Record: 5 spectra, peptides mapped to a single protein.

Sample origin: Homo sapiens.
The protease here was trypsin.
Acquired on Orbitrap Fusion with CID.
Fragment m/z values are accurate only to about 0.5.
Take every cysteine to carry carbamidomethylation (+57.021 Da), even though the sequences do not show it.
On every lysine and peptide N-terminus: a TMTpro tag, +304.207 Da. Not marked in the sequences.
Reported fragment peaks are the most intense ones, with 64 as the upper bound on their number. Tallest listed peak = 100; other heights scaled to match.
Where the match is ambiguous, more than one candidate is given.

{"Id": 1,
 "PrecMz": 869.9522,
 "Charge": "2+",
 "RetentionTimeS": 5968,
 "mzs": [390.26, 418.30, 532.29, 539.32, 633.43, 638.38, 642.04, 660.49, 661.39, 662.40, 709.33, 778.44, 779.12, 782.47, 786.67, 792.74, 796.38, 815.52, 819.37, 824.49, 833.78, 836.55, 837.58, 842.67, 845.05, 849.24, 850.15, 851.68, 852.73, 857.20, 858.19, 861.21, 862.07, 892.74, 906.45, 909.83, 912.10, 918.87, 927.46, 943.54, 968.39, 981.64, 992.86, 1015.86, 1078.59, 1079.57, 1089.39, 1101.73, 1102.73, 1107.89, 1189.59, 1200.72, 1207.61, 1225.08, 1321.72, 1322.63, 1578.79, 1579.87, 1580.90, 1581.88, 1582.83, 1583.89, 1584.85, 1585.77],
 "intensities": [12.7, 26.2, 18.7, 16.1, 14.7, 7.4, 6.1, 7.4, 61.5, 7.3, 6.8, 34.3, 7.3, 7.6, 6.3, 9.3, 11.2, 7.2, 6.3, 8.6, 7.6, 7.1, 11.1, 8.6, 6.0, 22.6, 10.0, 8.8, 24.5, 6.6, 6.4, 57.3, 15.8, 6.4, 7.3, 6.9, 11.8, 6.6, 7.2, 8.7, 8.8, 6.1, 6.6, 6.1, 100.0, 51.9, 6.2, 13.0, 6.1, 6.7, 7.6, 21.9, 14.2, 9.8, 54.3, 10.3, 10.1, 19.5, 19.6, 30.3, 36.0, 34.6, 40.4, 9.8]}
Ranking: {"INEPGQSAVFCGR": 0.99}
Annotated peaks:
1078.59 y10
661.39 b3
861.21 precursor-H2O++
1321.72 y12
1079.57 y10 isotope
418.30 b1
1200.72 b9
532.29 b2
539.32 y4
633.43 a3
1207.61 y11
1101.73 b8
390.26 a1
796.38 y7
1322.63 y12 isotope
943.54 b6
1189.59 y11-H2O
638.38 y5
906.45 y8-H2O
662.40 b3 isotope
815.52 b5
709.33 y6
981.64 y9
1102.73 b8 isotope

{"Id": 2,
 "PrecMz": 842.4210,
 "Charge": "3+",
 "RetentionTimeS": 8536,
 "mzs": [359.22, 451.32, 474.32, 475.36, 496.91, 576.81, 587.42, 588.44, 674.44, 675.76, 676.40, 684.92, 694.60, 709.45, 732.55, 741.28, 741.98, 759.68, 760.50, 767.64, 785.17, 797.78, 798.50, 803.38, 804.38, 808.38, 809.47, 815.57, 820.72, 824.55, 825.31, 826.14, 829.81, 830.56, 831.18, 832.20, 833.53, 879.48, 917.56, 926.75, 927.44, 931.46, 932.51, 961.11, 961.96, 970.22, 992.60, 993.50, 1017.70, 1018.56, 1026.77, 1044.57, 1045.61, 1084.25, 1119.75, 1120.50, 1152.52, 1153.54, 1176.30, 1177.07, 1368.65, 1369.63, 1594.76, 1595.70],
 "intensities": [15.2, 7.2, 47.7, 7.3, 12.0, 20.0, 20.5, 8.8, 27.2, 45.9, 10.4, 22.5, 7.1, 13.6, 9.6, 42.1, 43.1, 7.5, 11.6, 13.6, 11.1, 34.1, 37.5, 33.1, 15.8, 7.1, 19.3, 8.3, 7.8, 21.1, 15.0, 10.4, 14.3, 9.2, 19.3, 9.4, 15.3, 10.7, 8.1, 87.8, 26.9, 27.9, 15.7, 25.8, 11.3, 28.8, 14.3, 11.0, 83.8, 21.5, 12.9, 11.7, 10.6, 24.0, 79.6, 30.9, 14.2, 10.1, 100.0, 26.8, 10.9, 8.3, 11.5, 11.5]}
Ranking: {"SGEDADLCSELLQESLDALR": 0.99}
Annotated peaks:
1176.30 b19++
926.75 b14++
1017.70 b16-H2O++
1119.75 b18++
474.32 y4
675.76 b10-H2O++
741.28 b11++
797.78 b12++
803.38 y7
970.22 b15++
931.46 y8
674.44 y6
961.11 b15-H2O++
1084.25 b17++
684.92 b10++
587.42 y5
576.81 b8++
804.38 y7 isotope
932.51 y8 isotope
359.22 y3
992.60 b7
1152.52 b8
767.64 y13++
1026.77 b16++
496.91 b7++
1044.57 y9
1595.70 b12 isotope
1594.76 b12
993.50 b7 isotope
1368.65 b10
879.48 b6
1153.54 b8 isotope
732.55 b11-H2O++
588.44 y5 isotope
1369.63 b10 isotope
475.36 y4 isotope

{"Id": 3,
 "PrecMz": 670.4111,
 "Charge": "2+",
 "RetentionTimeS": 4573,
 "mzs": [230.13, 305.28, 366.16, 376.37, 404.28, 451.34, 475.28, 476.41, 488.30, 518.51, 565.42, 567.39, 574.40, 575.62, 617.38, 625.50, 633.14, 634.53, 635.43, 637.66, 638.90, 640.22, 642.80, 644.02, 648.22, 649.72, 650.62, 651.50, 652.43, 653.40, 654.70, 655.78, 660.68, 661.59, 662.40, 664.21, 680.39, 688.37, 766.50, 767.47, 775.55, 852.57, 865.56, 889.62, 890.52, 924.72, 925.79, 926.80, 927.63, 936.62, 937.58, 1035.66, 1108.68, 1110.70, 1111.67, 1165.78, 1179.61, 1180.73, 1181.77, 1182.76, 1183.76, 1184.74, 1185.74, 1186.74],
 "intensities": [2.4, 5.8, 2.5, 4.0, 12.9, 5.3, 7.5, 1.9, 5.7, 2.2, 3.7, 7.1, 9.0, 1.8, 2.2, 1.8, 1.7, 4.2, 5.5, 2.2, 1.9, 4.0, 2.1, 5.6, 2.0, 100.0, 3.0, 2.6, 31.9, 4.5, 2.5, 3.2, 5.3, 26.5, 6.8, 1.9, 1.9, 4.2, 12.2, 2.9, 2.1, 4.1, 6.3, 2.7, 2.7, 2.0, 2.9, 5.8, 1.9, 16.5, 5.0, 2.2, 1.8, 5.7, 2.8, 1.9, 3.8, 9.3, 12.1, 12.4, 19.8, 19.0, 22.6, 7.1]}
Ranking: {"VAVNSGGK": 0.99}
Annotated peaks:
652.43 y4
661.59 precursor-H2O++
936.62 y7
404.28 b1
766.50 y5
574.40 b3
475.28 b2
865.56 y6
635.43 y4-NH3
451.34 y1
937.58 y7 isotope
653.40 y4 isotope
688.37 b4
376.37 a1
565.42 y3
767.47 y5 isotope
889.62 b7
775.55 b5
476.41 b2 isotope

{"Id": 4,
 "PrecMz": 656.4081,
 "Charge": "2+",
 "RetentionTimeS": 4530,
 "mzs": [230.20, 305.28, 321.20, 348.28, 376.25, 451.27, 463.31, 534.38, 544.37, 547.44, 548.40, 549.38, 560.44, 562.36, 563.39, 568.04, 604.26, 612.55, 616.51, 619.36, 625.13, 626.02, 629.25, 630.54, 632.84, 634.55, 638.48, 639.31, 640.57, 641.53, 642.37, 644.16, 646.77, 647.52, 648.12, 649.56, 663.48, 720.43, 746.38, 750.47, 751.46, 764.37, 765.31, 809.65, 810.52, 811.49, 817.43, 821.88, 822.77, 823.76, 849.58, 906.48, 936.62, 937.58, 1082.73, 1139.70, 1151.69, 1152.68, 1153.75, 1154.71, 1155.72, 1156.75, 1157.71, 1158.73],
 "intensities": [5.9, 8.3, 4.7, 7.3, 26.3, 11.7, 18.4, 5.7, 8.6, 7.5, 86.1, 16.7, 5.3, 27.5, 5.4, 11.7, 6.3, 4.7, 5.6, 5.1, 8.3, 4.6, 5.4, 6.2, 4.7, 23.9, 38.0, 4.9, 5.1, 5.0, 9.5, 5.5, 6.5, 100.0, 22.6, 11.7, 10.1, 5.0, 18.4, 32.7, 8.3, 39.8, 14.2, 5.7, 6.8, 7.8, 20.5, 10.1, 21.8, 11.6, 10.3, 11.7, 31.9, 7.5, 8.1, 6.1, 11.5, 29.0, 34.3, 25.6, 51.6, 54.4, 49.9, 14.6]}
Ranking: {"ASVTTPK": 0.99}
Annotated peaks:
647.52 precursor-H2O++
548.40 y2
764.37 b5
750.47 y4
936.62 y6
562.36 b3
376.25 b1
746.38 b5-H2O
463.31 b2
549.38 y2 isotope
765.31 b5 isotope
451.27 y1
649.56 y3
849.58 y5
663.48 b4
544.37 b3-H2O
751.46 y4 isotope
937.58 y6 isotope
348.28 a1
534.38 a3
563.39 b3 isotope

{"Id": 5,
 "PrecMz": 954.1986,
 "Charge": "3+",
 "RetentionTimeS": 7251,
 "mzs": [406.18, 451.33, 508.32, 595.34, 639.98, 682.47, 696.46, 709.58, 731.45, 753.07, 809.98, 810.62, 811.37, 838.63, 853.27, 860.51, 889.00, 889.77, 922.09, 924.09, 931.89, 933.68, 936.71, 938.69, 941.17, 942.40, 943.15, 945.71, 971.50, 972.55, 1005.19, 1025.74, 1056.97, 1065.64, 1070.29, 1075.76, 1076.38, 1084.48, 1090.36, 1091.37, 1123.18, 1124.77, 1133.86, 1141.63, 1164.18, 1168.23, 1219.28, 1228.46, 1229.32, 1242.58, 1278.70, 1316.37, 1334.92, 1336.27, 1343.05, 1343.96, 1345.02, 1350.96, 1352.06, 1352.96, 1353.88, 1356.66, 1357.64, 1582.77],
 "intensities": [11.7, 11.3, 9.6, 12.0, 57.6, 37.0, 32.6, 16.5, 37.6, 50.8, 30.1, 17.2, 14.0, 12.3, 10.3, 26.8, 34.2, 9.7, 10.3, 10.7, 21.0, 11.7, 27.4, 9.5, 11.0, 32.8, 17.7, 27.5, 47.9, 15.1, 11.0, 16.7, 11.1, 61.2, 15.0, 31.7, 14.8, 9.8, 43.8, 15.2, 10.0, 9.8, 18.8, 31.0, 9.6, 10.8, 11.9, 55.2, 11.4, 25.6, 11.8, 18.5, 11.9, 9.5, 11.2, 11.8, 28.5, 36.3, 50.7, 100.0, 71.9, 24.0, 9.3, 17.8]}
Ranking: {"TPLDKDLINTGICESSGK": 0.99}
Annotated peaks:
1065.64 y14++
639.98 b6++
1228.46 y17++
753.07 b8++
971.50 y6
1090.36 b14++
731.45 b4
682.47 y4
889.00 b11++
696.46 b7++
1141.63 y8
809.98 b9++
945.71 b12++
936.71 b12-H2O++
860.51 b10++
1242.58 y9
1356.66 y10
1133.86 b15++
1582.77 y12
1025.74 b13++
972.55 y6 isotope
595.34 y3
1219.28 y17-H2O++
1278.70 b6
406.18 b1
451.33 y1
1168.23 b16-H2O++
1123.18 y15++
1124.77 b15-H2O++
1084.48 y7
508.32 y2
1357.64 y10 isotope

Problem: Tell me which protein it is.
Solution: E3 ubiquitin-protein ligase HERC2 (HERC2, O95714).